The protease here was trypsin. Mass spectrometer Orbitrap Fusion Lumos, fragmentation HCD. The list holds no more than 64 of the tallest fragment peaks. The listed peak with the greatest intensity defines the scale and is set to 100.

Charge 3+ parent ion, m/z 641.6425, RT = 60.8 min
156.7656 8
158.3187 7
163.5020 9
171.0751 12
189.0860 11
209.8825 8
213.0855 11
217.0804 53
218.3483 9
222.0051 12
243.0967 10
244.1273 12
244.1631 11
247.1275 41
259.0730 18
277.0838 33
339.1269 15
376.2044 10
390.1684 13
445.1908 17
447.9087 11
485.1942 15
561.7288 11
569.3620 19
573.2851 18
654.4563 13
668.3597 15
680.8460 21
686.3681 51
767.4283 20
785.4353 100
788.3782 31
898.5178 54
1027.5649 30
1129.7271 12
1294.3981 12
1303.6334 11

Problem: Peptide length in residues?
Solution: Its length is 17 residues.

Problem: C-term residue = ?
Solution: Aspartate, symbol D.

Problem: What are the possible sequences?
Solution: TDLDKLVIEM(ox)ETNGTID
Conf.: 0.99

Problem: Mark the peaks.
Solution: 189.0860 = a2 | 217.0804 = b2 | 244.1273 = int(DK) | 247.1275 = y2 | 259.0730 = int(EM(ox)-H2O) | 277.0838 = int(EM(ox)) | 390.1684 = int(IEM(ox)) | 445.1908 = b4 | 573.2851 = b5 | 668.3597 = b6-H2O | 686.3681 = b6 | 767.4283 = b7-H2O | 785.4353 = b7 | 788.3782 = b14(2+) | 898.5178 = b8 | 1027.5649 = b9 | 1303.6334 = b11

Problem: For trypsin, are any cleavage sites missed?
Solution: It contains 1, located after K5.

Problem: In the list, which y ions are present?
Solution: y2.

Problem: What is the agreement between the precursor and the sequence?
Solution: m/z calculated: 641.6470. Resulting error: -6.9 ppm.